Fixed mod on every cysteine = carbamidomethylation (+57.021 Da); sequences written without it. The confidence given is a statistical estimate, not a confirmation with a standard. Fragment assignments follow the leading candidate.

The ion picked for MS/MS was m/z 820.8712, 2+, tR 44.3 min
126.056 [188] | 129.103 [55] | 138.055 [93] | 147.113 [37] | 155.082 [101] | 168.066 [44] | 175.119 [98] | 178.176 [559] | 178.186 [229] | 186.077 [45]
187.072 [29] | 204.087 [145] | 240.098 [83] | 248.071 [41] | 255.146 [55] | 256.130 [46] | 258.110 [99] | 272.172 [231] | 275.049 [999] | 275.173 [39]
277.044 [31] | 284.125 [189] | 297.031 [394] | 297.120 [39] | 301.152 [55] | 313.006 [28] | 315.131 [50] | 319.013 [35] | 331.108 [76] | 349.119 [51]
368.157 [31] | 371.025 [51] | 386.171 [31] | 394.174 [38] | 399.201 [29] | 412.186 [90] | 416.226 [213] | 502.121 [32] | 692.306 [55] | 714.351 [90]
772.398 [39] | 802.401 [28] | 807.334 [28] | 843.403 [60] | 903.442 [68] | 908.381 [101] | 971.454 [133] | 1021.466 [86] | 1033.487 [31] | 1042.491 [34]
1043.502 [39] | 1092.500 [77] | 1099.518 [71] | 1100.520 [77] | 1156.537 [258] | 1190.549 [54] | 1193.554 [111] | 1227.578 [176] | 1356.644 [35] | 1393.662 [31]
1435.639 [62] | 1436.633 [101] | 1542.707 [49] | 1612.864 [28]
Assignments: y1+ +K = 147.113, y3+ +GA = 275.173, y6+ +CQE = 692.306, y7+ +D = 807.334, y8+ +T = 908.381, y9+ +L = 1021.466, y10+ +A = 1092.500, y11+ +T = 1193.554, y13+ +TV = 1393.662, b2+ +SC = 248.071, b3+ +T = 349.119, y1-H2O+ = 129.103, b3-H2O+ = 331.108
Top hit: SCTVTALTDCQEGAK
Estimated confidence: high
Other possibilities: none found
Modifications: only the fixed ones | Molecular formula: C64H109N19O27S2 | Calculated monoisotopic mass: 1639.7182 Da | Intensity explained: 12% | Bonds covered: 10 of 14 | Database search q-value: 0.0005 | Residues the ladder does not order: S1-C2, C10-E12, G13-A14

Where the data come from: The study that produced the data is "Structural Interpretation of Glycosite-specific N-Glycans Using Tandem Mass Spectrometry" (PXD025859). Experimental condition: organism: Mus musculus; material: brain; treatment: fucosidase. Peptides were produced with trypsin as the protease. Setup: Orbitrap Fusion Lumos, HCD.